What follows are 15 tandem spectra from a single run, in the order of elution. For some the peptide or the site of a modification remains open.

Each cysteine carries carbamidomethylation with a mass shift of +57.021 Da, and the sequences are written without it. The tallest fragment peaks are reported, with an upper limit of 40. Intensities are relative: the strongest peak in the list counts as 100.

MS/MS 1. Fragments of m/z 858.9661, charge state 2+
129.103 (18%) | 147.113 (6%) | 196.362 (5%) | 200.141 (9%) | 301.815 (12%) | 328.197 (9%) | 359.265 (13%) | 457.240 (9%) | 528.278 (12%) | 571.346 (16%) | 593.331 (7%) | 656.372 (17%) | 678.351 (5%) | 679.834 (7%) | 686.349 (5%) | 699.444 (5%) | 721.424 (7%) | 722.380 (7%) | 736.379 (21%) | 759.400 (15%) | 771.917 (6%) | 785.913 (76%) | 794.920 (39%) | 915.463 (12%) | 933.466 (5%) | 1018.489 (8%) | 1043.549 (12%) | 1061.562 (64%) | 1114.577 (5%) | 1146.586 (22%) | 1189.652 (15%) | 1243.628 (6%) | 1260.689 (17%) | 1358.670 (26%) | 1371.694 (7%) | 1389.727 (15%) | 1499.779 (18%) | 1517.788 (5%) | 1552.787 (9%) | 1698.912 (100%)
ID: AKQEAKPNEKPDLVK and a sodium ion in place of a proton (+21.982 Da), position not fixed by the fragments (prob. 90%)
Source protein: 40S ribosomal protein S15 (SMACR_00248, A0A8S9A7A4)
Identified fragments: 129.103 = y1-H2O | 147.113 = y1 | 200.141 = b2 | 328.197 = b3 | 359.265 = y3 | 457.240 = b4 | 528.278 = b5 | 571.346 = y5 | 656.372 = b6 | 679.834 = b12²⁺ | 699.444 = y6 | 736.379 = b13²⁺ | 759.400 = y13²⁺ | 785.913 = b14²⁺ | 1018.489 = b9 | 1043.549 = y9-H2O | 1061.562 = y9 | 1146.586 = b10 | 1189.652 = y10 | 1243.628 = b11 | 1260.689 = y11 | 1358.670 = b12 | 1389.727 = y12 | 1499.779 = y13-H2O | 1517.788 = y13 | 1552.787 = b14-H2O

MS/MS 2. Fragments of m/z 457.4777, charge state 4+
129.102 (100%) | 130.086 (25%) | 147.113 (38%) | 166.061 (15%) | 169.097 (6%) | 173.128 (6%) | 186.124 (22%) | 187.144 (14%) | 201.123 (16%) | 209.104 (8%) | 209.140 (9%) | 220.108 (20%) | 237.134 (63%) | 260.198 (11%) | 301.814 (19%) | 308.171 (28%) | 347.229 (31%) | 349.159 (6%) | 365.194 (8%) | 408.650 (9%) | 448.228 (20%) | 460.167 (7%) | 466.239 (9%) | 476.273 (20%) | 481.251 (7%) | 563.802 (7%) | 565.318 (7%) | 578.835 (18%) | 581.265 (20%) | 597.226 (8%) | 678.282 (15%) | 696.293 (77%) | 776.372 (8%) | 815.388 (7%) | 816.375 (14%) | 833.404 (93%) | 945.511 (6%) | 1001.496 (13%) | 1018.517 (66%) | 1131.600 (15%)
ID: VHAGTDDLGKGGNEESLK (prob. 99%)
Formula: C75H123N23O30
Mass error: +0.6 ppm
Source protein: Superoxide dismutase [Cu-Zn] (SMACR_05035, A0A8S9A5J0)
Identified fragments: 129.102 = y1-H2O | 130.086 = y1-NH3 | 147.113 = y1 | 173.128 = SL-CO internal | 186.124 = GK internal | 201.123 = SL internal | 209.104 = HA internal | 209.140 = a2 | 237.134 = b2 | 260.198 = y2 | 308.171 = b3 | 347.229 = y3 | 365.194 = b4 | 448.228 = b5-H2O | 460.167 = NEES internal | 466.239 = b5 | 476.273 = y4 | 481.251 = y9²⁺ | 581.265 = b6 | 678.282 = b7-H2O | 696.293 = b7 | 776.372 = y7 | 815.388 = y8-H2O | 816.375 = y8-NH3 | 833.404 = y8 | 1001.496 = y10-NH3 | 1018.517 = y10 | 1131.600 = y11

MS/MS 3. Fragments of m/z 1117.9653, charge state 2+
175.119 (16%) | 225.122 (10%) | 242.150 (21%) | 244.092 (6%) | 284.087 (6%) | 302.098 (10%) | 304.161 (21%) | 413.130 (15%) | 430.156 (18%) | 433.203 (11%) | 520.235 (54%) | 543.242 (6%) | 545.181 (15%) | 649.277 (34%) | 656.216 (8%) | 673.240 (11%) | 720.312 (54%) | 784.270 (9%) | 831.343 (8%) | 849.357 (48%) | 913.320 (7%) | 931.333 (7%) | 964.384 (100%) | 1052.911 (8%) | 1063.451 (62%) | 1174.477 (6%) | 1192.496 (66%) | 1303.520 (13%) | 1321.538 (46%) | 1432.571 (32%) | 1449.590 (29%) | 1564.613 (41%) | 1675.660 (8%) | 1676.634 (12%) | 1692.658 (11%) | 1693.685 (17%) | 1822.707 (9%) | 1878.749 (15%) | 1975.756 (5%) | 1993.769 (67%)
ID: IQN[+0.9840]GEQDQEEVDEAESEER (prob. 98%)
Formula: C87H135N25O44
Mass error: +2.9 ppm
Source protein: 5-oxoprolinase (SMACR_03136, A0A8S8ZXX1)
Identified fragments: 175.119 = y1 | 225.122 = b2-NH3 | 242.150 = b2 | 244.092 = QN[+0.9840] internal | 284.087 = N[+0.9840]GE-H2O internal | 302.098 = N[+0.9840]GE internal | 304.161 = y2 | 430.156 = QN[+0.9840]GE internal | 433.203 = y3 | 520.235 = y4 | 543.242 = b5 | 649.277 = y5 | 720.312 = y6 | 831.343 = y7-H2O | 849.357 = y7 | 964.384 = y8 | 1052.911 = y18-NH3²⁺ | 1063.451 = y9 | 1174.477 = y10-H2O | 1192.496 = y10 | 1303.520 = y11-H2O | 1321.538 = y11 | 1432.571 = y12-NH3 | 1449.590 = y12 | 1564.613 = y13 | 1675.660 = y14-NH3 | 1878.749 = y16 | 1975.756 = y17-H2O | 1993.769 = y17

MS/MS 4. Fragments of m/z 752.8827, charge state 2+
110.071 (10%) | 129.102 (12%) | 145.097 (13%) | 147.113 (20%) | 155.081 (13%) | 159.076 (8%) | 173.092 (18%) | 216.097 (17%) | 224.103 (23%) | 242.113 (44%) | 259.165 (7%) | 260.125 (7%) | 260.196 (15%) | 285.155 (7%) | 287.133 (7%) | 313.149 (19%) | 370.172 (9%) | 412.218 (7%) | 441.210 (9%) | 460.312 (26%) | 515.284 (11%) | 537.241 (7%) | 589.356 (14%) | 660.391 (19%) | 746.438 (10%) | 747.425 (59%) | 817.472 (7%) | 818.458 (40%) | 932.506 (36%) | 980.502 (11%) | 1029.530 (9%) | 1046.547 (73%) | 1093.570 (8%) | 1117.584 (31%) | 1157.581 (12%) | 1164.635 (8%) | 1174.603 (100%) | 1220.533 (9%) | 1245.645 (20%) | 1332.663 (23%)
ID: ATSAGANNASAQ[+0.9840]SLLK (prob. 99%)
Formula: C61H105N19O25
Mass error: -1.4 ppm
Source protein: Proteasome subunit alpha type (SMACR_06967, A0A8S8ZLQ7)
Identified fragments: 129.102 = y1-H2O | 145.097 = a2 | 147.113 = y1 | 155.081 = b2-H2O | 159.076 = SA internal | 173.092 = b2 | 216.097 = SAG internal | 242.113 = b3-H2O | 260.125 = b3 | 260.196 = y2 | 287.133 = SAGA internal | 313.149 = b4-H2O | 370.172 = b5-H2O | 441.210 = b6-H2O | 460.312 = y4 | 589.356 = y5 | 660.391 = y6 | 747.425 = y7 | 818.458 = y8 | 932.506 = y9 | 1029.530 = y10-NH3 | 1046.547 = y10 | 1117.584 = y11 | 1157.581 = y12-NH3 | 1174.603 = y12 | 1245.645 = y13 | 1332.663 = y14

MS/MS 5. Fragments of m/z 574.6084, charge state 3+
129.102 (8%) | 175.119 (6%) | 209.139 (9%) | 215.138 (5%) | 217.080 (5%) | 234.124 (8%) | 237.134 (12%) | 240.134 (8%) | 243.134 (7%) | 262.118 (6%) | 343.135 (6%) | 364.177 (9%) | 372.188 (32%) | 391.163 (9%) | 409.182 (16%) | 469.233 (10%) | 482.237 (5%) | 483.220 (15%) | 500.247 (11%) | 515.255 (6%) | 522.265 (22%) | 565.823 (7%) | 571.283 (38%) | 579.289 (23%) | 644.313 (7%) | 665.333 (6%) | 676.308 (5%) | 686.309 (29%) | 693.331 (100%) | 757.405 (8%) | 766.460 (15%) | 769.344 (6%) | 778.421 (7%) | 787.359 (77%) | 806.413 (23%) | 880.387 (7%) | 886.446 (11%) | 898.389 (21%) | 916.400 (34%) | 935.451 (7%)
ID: HVGDLGNLETDAQGN[-17.0265]AK (prob. 70%)
Identified fragments: 129.102 = y1-H2O | 209.139 = a2 | 215.138 = LE-CO internal | 217.080 = TD internal | 237.134 = b2 | 243.134 = LE internal | 372.188 = y4 | 409.182 = b4 | 483.220 = y5-NH3 | 500.247 = y5 | 522.265 = b5 | 571.283 = y6 | 579.289 = b6 | 665.333 = a7 | 676.308 = b7-NH3 | 686.309 = y7 | 693.331 = b7 | 769.344 = y8-H2O | 778.421 = a8 | 787.359 = y8 | 806.413 = b8 | 898.389 = y9-H2O | 916.400 = y9 | 935.451 = b9

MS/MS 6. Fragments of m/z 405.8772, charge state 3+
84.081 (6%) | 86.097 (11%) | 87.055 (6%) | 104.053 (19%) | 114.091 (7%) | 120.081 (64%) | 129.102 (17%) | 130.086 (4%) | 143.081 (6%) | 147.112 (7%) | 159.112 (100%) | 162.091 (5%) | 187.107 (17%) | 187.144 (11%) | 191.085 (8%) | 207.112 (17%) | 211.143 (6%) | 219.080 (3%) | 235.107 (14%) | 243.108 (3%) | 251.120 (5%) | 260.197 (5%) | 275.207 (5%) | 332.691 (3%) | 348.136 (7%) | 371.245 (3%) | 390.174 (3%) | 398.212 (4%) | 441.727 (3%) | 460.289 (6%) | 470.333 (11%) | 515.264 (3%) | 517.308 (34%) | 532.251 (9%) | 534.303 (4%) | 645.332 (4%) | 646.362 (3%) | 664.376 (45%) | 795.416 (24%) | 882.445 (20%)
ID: SVFSMFGGGAKK (prob. 99%)
Formula: C55H86N14O15S
Mass error: -1.6 ppm
Source protein: RanBD1 domain-containing protein (SMACR_01879, A0A8S8ZYP0)
Identified fragments: 84.081 = Imm-K-NH3 | 104.053 = Imm-M | 120.081 = Imm-F | 129.102 = y1-H2O | 130.086 = y1-NH3 | 147.112 = y1 | 159.112 = a2 | 187.107 = b2 | 191.085 = SM-CO internal | 207.112 = FS-CO internal | 219.080 = SM internal | 235.107 = FS internal | 243.108 = GGGA internal | 275.207 = y2 | 332.691 = y7²⁺ | 398.212 = y8²⁺ | 441.727 = y9²⁺ | 460.289 = y5 | 515.264 = y10²⁺ | 517.308 = y6 | 664.376 = y7 | 795.416 = y8 | 882.445 = y9

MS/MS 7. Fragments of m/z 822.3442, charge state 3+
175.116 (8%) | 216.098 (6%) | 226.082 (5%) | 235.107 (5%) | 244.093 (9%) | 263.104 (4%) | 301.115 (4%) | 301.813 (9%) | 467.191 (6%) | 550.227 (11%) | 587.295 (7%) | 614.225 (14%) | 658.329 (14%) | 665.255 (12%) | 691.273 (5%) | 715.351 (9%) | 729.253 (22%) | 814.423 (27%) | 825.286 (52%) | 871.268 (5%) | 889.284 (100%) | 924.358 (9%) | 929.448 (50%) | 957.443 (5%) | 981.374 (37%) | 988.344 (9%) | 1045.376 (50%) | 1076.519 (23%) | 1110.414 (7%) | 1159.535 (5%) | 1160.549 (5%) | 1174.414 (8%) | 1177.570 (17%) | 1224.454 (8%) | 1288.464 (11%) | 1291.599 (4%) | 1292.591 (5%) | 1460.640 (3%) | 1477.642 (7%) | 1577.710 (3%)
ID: KGNTWAGVDFTNEGVCDM[+15.9949]M[+31.9898]ER (prob. 85%)
Formula: C100H153N29O38S3
Mass error: +0.6 ppm
Source protein: T-complex protein 1 subunit eta (SMACR_06061, A0A8S8ZLD2)
Identified fragments: 175.116 = y1 | 216.098 = NT internal | 226.082 = NE-H2O internal | 235.107 = DF-CO internal | 244.093 = NE internal | 263.104 = DF internal | 301.115 = NEG internal | 467.191 = y3 | 550.227 = y4-CH4SO | 587.295 = b5 | 614.225 = y4 | 658.329 = b6 | 665.255 = y5-CH4SO | 715.351 = b7 | 729.253 = y5 | 814.423 = b8 | 825.286 = y6-CH4SO | 871.268 = y6-H2O | 889.284 = y6 | 924.358 = y7-CH4SO | 929.448 = b9 | 981.374 = y8-CH4SO | 988.344 = y7 | 1045.376 = y8 | 1076.519 = b10 | 1110.414 = y9-CH4SO | 1159.535 = b11-H2O | 1160.549 = b11-NH3 | 1174.414 = y9 | 1177.570 = b11 | 1224.454 = y10-CH4SO | 1288.464 = y10 | 1291.599 = b12 | 1460.640 = b14-NH3 | 1477.642 = b14

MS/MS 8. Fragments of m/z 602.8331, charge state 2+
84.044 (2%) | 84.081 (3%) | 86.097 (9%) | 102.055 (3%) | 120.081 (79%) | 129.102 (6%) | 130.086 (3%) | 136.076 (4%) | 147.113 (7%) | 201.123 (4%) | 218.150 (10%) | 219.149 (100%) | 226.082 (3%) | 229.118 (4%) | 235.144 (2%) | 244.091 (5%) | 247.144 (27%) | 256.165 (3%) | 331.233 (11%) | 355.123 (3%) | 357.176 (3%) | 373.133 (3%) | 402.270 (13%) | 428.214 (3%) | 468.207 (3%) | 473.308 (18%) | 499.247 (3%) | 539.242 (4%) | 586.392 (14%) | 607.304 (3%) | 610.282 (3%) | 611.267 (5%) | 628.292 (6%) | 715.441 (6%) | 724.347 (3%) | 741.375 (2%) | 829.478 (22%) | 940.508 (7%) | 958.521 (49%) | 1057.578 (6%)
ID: FVENQ[+0.9840]LAALAK (prob. 85%) / FVEN[+0.9840]QLAALAK (prob. 10%)
The doubt is over which residue is modified.
Formula: C55H89N13O17
Mass error: +1.4 ppm
Source protein: Triosephosphate isomerase (SMACR_02004, A0A8S8ZJU5)
Identified fragments (top candidate): 84.044 = Imm-E-H2O | 84.081 = Imm-K-NH3 | 86.097 = Imm-L/I | 102.055 = Imm-E | 120.081 = Imm-F | 129.102 = y1-H2O | 130.086 = y1-NH3 | 147.113 = y1 | 201.123 = y2-NH3 | 218.150 = y2 | 219.149 = a2 | 226.082 = EN-H2O internal | 229.118 = VE internal | 244.091 = EN internal | 247.144 = b2 | 256.165 = LAA internal | 331.233 = y3 | 355.123 = ENQ[+0.9840]-H2O internal | 357.176 = NQ[+0.9840]L internal | 373.133 = ENQ[+0.9840] internal | 402.270 = y4 | 428.214 = NQ[+0.9840]LA internal | 473.308 = y5 | 586.392 = y6 | 715.441 = y7 | 829.478 = y8 | 940.508 = y9-H2O | 958.521 = y9

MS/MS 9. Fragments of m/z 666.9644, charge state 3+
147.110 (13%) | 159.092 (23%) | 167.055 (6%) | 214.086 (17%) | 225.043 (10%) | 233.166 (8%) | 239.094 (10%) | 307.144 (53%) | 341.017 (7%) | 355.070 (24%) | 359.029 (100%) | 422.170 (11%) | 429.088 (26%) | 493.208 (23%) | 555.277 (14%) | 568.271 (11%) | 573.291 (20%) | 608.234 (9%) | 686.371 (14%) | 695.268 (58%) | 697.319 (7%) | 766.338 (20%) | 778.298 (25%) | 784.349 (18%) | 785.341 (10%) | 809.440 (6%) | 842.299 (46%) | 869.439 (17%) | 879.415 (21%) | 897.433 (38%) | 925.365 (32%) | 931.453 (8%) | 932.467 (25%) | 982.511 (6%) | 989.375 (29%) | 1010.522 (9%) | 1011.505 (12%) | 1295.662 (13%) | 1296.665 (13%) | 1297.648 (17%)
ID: AN[-17.0265]GVKDESILFM[+15.9949]SDADCK (prob. 70%)
Identified fragments: 307.144 = y2 | 422.170 = y3 | 493.208 = y4 | 568.271 = b6 | 608.234 = y5 | 695.268 = y6 | 697.319 = b7 | 766.338 = b8-H2O | 784.349 = b8 | 842.299 = y7 | 869.439 = a9 | 879.415 = b9-H2O | 897.433 = b9 | 989.375 = y8 | 1010.522 = b10

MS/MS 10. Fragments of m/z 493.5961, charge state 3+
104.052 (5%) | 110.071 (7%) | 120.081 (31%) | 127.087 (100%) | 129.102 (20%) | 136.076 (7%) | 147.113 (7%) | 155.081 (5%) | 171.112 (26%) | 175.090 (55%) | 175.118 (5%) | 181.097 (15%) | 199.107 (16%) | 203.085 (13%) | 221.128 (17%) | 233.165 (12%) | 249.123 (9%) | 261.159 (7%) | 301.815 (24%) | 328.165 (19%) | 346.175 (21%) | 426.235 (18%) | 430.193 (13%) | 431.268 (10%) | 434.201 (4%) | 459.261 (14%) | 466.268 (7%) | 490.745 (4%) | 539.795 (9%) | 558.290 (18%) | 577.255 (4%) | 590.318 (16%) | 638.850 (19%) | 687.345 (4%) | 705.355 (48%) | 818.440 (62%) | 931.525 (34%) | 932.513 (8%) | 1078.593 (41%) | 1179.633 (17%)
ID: AMPTFIIFKD[-18.0106]GEK (prob. 80%) / AMPTFIIFKDGE[-18.0106]K (prob. 10%)
The doubt is over which residue is modified.
Source protein: Thioredoxin domain-containing protein (SMACR_04684, A0A8S8ZNI7)
Identified fragments (top candidate): 104.052 = Imm-M | 120.081 = Imm-F | 129.102 = y1-H2O | 147.113 = y1 | 171.112 = PT-CO internal | 175.090 = a2 | 181.097 = PT-H2O internal | 199.107 = PT internal | 203.085 = b2 | 221.128 = TF-CO internal | 233.165 = FI-CO internal | 249.123 = TF internal | 261.159 = FI internal | 328.165 = PTF-H2O internal | 346.175 = PTF internal | 426.235 = y11³⁺ | 430.193 = y4 | 459.261 = PTFI internal | 466.268 = y8²⁺ | 539.795 = y9²⁺ | 558.290 = y5 | 590.318 = y10²⁺ | 638.850 = y11²⁺ | 687.345 = y6-H2O | 705.355 = y6 | 818.440 = y7 | 931.525 = y8 | 1078.593 = y9 | 1179.633 = y10

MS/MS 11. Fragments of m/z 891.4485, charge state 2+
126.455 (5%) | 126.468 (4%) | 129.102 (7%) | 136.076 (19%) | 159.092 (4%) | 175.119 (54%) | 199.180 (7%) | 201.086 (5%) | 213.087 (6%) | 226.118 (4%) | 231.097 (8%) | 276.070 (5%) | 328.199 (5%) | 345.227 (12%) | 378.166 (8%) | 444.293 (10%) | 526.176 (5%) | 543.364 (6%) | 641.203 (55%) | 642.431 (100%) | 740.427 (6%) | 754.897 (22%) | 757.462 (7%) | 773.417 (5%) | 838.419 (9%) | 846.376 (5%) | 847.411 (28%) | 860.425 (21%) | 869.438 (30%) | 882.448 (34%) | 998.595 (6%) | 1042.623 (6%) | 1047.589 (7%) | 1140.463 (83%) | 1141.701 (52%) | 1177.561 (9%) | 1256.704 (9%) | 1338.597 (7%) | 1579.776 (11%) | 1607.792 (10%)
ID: SGETEDVTIADVVVGIR with a sodium ion in place of a proton (+21.982 Da) (unlocalised) (prob. 90%)
Source protein: Enolase (SMACR_00379, A0A8S8ZQ61)
Identified fragments: 175.119 = y1 | 213.087 = TE-H2O internal | 231.097 = TE internal | 328.199 = y3-NH3 | 345.227 = y3 | 444.293 = y4 | 526.176 = b5 | 543.364 = y5 | 641.203 = b6 | 642.431 = y6 | 740.427 = y7-NH3 | 757.462 = y7 | 882.448 = precursor-H2O²⁺ | 1042.623 = y10 | 1140.463 = b11 | 1141.701 = y11 | 1256.704 = y12 | 1338.597 = b13 | 1579.776 = a16 | 1607.792 = b16

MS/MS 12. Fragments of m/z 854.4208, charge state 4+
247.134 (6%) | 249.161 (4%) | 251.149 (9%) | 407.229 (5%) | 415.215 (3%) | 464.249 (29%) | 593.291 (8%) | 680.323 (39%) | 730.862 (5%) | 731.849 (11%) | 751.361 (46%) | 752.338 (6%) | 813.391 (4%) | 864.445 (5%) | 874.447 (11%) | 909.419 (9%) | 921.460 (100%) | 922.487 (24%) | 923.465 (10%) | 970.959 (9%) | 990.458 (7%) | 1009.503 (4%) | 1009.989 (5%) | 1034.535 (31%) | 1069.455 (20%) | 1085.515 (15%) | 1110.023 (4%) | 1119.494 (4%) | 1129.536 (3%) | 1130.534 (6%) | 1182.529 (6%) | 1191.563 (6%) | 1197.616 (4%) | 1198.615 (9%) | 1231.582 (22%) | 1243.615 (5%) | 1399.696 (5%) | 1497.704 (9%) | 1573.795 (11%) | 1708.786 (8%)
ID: LHLDHCNVELTQLTDVQAEYLGLASEGPYK selected as M+1 (prob. 45%) / LHLDHCNVELTQLTDVQ[+0.9840]AEYLGLASEGPYK (prob. 35%) / LHLDHCN[+0.9840]VELTQLTDVQAEYLGLASEGPYK (prob. 5%)
Source protein: Adenosylhomocysteinase (SMACR_03032, A0A8S8ZTV9)
Identified fragments (top candidate): 251.149 = b2 | 407.229 = y3 | 464.249 = y4 | 593.291 = y5 | 680.323 = y6 | 730.862 = b12²⁺ | 751.361 = y7 | 864.445 = y8 | 921.460 = y9 | 1034.535 = y10 | 1197.616 = y11 | 1198.615 = y11+i | 1231.582 = b10 | 1399.696 = y25²⁺ | 1573.795 = b13

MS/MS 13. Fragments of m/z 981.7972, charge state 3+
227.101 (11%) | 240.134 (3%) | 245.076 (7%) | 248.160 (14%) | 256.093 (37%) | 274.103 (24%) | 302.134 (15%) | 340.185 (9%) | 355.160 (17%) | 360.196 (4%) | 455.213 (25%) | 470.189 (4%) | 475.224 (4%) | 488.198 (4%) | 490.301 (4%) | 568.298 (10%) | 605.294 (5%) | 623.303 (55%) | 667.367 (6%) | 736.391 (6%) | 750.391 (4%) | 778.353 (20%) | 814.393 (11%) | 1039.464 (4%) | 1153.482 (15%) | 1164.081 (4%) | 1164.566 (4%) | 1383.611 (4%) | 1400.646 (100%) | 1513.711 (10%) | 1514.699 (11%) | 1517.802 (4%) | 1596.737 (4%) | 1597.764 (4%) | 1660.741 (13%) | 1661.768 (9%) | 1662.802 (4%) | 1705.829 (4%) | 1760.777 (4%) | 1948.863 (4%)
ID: DASVDEPELDLVM[+15.9949]IPED[-18.0106]GHFLPYDTK (prob. 35%)
Identified fragments: 227.101 = EP internal | 245.076 = DE internal | 248.160 = y2 | 256.093 = b3-H2O | 274.103 = b3 | 302.134 = SVD internal | 340.185 = PEL internal | 355.160 = b4-H2O | 360.196 = LVM[+15.9949] internal | 455.213 = PELD internal | 470.189 = b5-H2O | 475.224 = DLVM[+15.9949] internal | 488.198 = b5 | 568.298 = PELDL internal | 605.294 = y5-H2O | 623.303 = y5 | 667.367 = PELDLV internal | 736.391 = y6 | 1383.611 = y12-NH3 | 1400.646 = y12

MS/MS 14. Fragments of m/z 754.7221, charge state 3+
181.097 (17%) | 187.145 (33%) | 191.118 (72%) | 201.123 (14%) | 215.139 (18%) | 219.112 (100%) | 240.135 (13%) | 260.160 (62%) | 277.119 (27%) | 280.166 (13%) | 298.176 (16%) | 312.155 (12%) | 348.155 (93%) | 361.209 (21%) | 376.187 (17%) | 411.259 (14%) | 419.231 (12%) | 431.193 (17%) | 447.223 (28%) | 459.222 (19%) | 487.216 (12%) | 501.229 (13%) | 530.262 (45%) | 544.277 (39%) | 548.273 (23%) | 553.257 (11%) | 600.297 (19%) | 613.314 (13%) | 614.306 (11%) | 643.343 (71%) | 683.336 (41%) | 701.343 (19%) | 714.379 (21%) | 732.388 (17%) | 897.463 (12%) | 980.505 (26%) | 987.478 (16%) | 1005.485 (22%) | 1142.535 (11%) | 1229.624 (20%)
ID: AFEVTIASGEPTVLSDQGVTIQ (prob. 90%)
Formula: C99H160N24O36
Mass error: +0.8 ppm
Source protein: DJ-1/PfpI domain-containing protein (SMACR_00892, A0A8S8ZPG9)
Identified fragments: 187.145 = TI-CO internal | 191.118 = a2 | 201.123 = VT internal | 215.139 = TI internal | 219.112 = b2 | 260.160 = y2 | 277.119 = FE internal | 280.166 = PTV-H2O internal | 298.176 = PTV internal | 348.155 = b3 | 361.209 = y3 | 376.187 = FEV internal | 411.259 = PTVL internal | 419.231 = a4 | 447.223 = b4 | 530.262 = b5-H2O | 548.273 = b5 | 613.314 = PTVLSD internal | 643.343 = b6-H2O | 714.379 = b7-H2O | 732.388 = b7 | 987.478 = b10-H2O | 1005.485 = b10

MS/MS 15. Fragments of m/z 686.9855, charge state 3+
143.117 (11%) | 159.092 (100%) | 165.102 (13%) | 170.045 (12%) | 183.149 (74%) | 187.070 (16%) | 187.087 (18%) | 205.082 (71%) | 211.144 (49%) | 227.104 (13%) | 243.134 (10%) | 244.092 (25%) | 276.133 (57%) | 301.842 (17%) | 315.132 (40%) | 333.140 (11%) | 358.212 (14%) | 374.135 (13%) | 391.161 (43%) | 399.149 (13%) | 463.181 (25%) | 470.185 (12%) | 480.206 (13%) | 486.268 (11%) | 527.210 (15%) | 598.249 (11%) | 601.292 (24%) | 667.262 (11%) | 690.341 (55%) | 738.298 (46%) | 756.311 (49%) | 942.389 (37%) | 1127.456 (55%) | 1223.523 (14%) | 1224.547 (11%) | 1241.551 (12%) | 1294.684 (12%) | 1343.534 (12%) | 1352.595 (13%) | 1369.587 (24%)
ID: AGPN[+0.9840]GEASAWQGLEPIFQDA (prob. 80%)
Identified fragments: 159.092 = Imm-W | 183.149 = PI-CO internal | 187.070 = y2-H2O | 205.082 = y2 | 211.144 = PI internal | 243.134 = LE internal | 244.092 = QD internal | 276.133 = FQ internal | 315.132 = y3-H2O | 333.140 = y3 | 358.212 = PIF internal | 391.161 = FQD internal | 399.149 = PN[+0.9840]GE internal | 463.181 = y4-NH3 | 470.185 = PN[+0.9840]GEA internal | 480.206 = y4 | 486.268 = PIFQ internal | 527.210 = b6 | 598.249 = b7 | 601.292 = PIFQD internal | 667.262 = b8-H2O | 690.341 = y6 | 738.298 = b9-H2O | 756.311 = b9 | 942.389 = b10 | 1127.456 = b12 | 1223.523 = b13-NH3 | 1352.595 = b14-NH3 | 1369.587 = b14

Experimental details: Sample organism: Sordaria macrospora. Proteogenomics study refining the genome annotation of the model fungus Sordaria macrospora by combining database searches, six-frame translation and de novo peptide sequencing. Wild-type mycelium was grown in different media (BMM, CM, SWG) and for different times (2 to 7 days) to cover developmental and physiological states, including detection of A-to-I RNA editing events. Experimental condition: strain: R19027 (wild type); genotype: wild type; genome: PRJNA391581; material: mycelium; time: 7 days; medium: BMM liquid medium; method: trypsin digestion, pH 8. Proteolysis: trypsin.